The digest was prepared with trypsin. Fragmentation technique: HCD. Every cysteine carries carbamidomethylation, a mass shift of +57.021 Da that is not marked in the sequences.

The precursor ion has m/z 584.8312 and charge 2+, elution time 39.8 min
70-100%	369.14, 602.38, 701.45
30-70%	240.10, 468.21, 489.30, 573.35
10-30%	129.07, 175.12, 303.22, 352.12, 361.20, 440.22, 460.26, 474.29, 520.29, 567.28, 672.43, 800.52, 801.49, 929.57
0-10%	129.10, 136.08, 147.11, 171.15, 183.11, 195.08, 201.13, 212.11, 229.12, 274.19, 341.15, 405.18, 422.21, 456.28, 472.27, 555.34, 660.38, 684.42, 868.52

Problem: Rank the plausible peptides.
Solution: [Gln->pyro-Glu]-QQEVVLWRK, 0.99

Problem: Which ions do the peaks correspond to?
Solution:
y1 147.11
y2 303.22
y3 489.30
y4 602.38
y5 701.45
y6 800.52
y7 929.57
b2 240.10
b3 369.14
b4 468.21
b5 567.28
y1-H2O 129.10
y3-NH3 472.27
y5-NH3 684.42
y7-H2O++ 456.28
b3-NH3 352.12
a2 212.11
a3 341.15
a4 440.22
internal EV-CO 201.13
internal EV 229.12

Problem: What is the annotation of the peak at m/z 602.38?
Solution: m/z 602.38 corresponds to y4, i.e. the last 4 residues (LWRK), charge 1+.

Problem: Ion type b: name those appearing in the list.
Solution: b2, b3, b4 and b5.